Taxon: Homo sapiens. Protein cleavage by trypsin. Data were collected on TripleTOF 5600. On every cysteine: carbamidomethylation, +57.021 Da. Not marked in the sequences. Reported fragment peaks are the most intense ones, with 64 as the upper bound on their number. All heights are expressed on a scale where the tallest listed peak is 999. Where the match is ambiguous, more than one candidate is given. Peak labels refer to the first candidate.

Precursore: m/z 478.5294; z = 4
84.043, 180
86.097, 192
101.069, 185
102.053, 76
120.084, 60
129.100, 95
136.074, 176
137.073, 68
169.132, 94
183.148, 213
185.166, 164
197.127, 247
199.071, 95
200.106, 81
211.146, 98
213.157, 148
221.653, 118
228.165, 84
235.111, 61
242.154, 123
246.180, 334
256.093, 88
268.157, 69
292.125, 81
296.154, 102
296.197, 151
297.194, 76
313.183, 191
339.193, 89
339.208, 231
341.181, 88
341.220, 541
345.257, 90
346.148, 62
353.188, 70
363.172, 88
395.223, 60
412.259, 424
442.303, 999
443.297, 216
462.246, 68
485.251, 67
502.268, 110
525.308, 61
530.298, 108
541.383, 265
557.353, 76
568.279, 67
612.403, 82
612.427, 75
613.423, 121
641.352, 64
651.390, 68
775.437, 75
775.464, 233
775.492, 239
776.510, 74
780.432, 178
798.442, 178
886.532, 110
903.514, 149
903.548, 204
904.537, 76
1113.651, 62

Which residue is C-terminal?
The residue is lysine (K).

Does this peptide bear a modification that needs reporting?
No, nothing to report.

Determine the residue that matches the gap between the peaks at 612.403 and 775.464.
Subtraction gives 163.061, which matches the residue mass of tyrosine (Y) (163.063).

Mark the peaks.
m/z 84.04: E-H2O immonium
m/z 86.10: L/I immonium
m/z 101.07: Q immonium
m/z 102.05: E immonium
m/z 129.10: y1-H2O+
m/z 136.07: Y immonium
m/z 169.13: int VP-CO
m/z 185.17: a2+
m/z 197.13: int VP
m/z 213.16: b2+
m/z 221.65: y4++
m/z 246.18: y2+
m/z 292.13: int QY
m/z 296.20: int VPV
m/z 313.18: int LQA
m/z 341.22: b3+
m/z 395.22: b4-NH3+
m/z 412.26: b4+
m/z 442.30: y4+
m/z 612.40: y6+
m/z 651.39: b7-H2O+
m/z 775.46: y7+
m/z 780.43: b8-H2O+
m/z 798.44: b8+
m/z 903.51: y8+
m/z 1113.65: y10+

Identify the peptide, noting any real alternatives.
1. VLQALGSEPIQYAVPVVK (very high)

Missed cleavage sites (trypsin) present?
No missed cleavages.

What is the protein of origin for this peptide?
Unconventional myosin-Ic (MYO1C, O00159), residues 910 to 927.

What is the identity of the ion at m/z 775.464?
That peak, m/z 775.464, is y7+: the last 7 residues (YAVPVVK), charge 1+.

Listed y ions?
y2, y4, y6, y7, y8 and y10.